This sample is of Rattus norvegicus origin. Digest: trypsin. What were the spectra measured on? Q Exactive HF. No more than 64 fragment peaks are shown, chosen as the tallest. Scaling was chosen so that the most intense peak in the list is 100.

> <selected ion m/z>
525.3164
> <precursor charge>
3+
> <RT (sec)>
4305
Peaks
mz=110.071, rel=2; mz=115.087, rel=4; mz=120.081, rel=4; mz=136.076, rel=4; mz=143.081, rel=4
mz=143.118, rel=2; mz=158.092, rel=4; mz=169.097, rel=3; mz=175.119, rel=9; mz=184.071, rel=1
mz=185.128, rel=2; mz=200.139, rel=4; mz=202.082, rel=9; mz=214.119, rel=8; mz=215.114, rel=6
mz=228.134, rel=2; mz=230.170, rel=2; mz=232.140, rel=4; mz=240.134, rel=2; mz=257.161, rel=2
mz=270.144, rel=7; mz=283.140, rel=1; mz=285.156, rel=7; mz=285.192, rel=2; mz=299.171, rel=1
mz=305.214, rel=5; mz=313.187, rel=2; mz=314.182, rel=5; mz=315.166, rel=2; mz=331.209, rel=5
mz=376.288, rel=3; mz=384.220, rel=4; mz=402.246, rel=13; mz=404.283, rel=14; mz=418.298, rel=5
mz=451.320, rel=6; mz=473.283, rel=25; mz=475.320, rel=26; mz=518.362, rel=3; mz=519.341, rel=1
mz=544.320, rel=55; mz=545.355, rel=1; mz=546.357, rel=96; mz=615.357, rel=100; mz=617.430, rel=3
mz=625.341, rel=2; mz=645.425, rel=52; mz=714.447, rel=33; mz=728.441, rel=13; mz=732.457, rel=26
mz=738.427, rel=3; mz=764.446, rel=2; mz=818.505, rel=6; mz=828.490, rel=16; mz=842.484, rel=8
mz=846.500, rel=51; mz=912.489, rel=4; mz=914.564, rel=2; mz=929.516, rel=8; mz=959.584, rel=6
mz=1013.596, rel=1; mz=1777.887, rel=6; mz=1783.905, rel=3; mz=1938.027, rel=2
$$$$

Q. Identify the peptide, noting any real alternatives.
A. [TMTpro]-VAAVSNIAAAAVGR
Reliability: 99%

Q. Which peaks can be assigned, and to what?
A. 115.09 (AA-CO internal), 143.08 (AA internal), 158.09 (y1-NH3), 175.12 (y1), 184.07 (SN-H2O internal), 185.13 (IA internal), 200.14 (NI-CO internal), 202.08 (SN internal), 214.12 (AAA internal), 215.11 (y2-NH3), 228.13 (NI internal), 232.14 (y2), 285.16 (AAAA internal), 299.17 (NIA internal), 305.21 (tag ion), 313.19 (AAAV internal), 314.18 (y3-NH3), 315.17 (SNI internal), 331.21 (y3), 376.29 (a1), 402.25 (y4), 404.28 (b1), 473.28 (y5), 475.32 (b2), 518.36 (a3), 544.32 (y6), 546.36 (b3), 615.36 (y7), 617.43 (a4), 645.43 (b4), 714.45 (b5-H2O), 728.44 (y8), 732.46 (b5), 818.51 (a6), 828.49 (b6-H2O), 842.48 (y9), 846.50 (b6), 912.49 (y10-NH3), 929.52 (y10), 959.58 (b7), 1013.60 (b8-NH3)

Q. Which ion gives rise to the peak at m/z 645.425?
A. The peak at m/z 645.425 is the ion b4, which here means the first 4 residues (VAAV), charge 1+.

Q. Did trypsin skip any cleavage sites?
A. No site was missed.

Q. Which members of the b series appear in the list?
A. b1, b2, b3, b4, b5, b6 and b7.

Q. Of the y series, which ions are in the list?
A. y1, y2, y3, y4, y5, y6, y7, y8, y9 and y10.